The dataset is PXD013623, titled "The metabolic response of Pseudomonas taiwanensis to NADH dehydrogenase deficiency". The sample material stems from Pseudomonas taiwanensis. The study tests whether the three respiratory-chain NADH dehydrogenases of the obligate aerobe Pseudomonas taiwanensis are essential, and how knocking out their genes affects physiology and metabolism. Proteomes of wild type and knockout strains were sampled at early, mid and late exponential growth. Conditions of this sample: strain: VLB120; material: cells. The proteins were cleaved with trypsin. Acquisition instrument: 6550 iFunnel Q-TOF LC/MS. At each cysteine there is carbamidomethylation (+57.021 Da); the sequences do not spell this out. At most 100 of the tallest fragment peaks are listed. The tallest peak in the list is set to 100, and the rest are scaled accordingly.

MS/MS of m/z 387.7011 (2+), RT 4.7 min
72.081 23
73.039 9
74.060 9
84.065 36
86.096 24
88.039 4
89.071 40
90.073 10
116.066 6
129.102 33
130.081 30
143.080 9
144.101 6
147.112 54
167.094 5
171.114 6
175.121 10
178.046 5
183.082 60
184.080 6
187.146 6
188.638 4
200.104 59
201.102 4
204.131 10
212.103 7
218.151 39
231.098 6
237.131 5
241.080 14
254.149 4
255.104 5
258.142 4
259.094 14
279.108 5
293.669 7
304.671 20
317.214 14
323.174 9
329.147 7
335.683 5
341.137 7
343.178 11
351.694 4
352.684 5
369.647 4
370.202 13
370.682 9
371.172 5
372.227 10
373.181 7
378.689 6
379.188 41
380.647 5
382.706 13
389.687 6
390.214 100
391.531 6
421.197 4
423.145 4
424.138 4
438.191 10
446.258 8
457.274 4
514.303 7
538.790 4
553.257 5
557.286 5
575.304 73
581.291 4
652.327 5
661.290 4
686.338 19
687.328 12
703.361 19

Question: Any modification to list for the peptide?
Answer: No, none to report.

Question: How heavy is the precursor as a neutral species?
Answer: 773.388 Da, which is the difference m/z − 1.00728 multiplied by 2.

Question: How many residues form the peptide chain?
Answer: The peptide is 7 residues long.

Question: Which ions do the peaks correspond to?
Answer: 147.112 [y1+ +K] | 218.151 [y2+ +A] | 317.214 [y3+ +V] | 446.258 [y4+ +E] | 575.304 [y5+ +E] | 703.361 [y6+ +Q] | 200.104 [b2+ +AQ] | 329.147 [b3+ +E] | 129.102 [y1-H2O+] | 557.286 [y5-H2O+] | 686.338 [y6-NH3+] | 343.178 [y6-H2O++] | 379.188 [parent-NH3++] | 72.081 [V immonium]

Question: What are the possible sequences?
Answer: AQEEVAK (confident)

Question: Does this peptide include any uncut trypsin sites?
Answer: Count: 0.

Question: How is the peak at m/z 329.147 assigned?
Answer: The peak at m/z 329.147 comes from b3+, that is, the first 3 residues (AQE), charge 1+.

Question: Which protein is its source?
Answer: Chaperone protein HtpG (htpG, A0A7L9GEP6), residues 507 to 513.